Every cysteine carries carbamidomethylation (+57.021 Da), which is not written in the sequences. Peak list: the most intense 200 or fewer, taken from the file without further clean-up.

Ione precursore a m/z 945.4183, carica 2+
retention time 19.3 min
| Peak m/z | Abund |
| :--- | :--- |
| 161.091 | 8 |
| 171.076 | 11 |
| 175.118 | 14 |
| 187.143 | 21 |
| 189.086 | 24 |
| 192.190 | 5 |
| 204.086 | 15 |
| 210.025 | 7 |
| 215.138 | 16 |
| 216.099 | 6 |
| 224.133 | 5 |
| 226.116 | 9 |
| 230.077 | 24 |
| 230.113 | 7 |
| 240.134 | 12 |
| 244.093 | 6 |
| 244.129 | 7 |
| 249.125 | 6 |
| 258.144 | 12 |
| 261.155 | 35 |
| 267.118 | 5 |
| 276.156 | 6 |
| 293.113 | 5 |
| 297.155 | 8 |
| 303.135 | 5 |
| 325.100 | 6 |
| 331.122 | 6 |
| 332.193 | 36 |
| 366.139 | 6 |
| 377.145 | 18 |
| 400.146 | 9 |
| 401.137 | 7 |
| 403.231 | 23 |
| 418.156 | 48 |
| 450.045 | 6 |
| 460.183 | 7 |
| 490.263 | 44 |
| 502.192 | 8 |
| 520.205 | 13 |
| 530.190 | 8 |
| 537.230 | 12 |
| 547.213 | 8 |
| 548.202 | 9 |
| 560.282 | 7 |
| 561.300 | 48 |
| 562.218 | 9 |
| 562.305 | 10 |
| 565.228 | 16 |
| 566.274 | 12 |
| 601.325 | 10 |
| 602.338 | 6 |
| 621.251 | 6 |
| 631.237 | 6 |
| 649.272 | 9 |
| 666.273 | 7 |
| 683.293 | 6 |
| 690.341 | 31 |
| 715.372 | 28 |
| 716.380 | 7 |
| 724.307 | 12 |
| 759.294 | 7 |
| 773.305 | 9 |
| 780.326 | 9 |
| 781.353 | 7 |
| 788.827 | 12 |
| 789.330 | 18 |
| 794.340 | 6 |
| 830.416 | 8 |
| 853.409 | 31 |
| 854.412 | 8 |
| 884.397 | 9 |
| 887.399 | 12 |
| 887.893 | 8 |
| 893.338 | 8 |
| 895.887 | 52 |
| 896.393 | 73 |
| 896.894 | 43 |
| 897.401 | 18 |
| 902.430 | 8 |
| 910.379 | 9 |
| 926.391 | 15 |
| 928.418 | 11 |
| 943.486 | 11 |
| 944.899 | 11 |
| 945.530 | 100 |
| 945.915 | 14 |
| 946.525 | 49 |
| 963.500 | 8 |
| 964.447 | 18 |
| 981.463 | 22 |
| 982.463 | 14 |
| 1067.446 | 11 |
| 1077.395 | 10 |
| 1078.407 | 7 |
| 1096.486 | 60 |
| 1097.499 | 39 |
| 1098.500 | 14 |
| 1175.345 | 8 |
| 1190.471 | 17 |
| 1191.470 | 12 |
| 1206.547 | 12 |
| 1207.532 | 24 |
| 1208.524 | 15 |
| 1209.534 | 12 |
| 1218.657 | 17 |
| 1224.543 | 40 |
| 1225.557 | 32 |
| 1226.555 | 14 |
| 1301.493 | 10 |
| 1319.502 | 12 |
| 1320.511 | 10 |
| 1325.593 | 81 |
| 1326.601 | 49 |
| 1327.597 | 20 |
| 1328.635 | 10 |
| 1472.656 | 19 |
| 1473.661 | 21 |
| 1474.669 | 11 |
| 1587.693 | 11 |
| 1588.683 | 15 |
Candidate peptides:
1) STNDFTQDQYEASAANK | 90%
Mods: none
Backbone bonds with an ion: 14 of 16
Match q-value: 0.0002
Measured neutral mass: 1888.822 Da
Order not fixed by the main ion series: S1-T2, N16-K17
Peak identities: y12 (1325.593); y10 (1096.486); y12 isotope (1326.601); b4 (418.156); y6 (561.300); y5 (490.263); y11 (1224.543); y3 (332.193); y2 (261.155); y7 (690.341); y8 (853.409); b2 (189.086); int ND (230.077); y11-NH3 (1207.532); y4 (403.231); y9 (981.463); y13 isotope (1473.661); y12 2nd isotope (1327.597); y13 (1472.656); int NDF (377.145); y9-NH3 (964.447); b5 (565.228); y9 isotope (982.463); a5 (537.230); y11-H2O (1206.547); b2-H2O (171.076); y13 2nd isotope (1474.669); y14 (1587.693); y6 isotope (562.305); b4-H2O (400.146); b5-NH3 (548.202); b5-H2O (547.213); a2 (161.091); y8 isotope (854.412); int TQ (230.113); b4-NH3 (401.137); b6 (666.273); y2-NH3 (244.129); b7 (794.340); int TN (216.099); int FT (249.125); int QD (244.093); int YE (293.113); b3 (303.135)

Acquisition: Sample origin: Nicotiana benthamiana. Conditions of this sample: material: leaf; treatment: biotin labelling; time: 2 h; extract: streptavidin enrichment of biotinylated proteins. The protease here was trypsin. Recorded with HCD fragmentation (instrument: Q Exactive).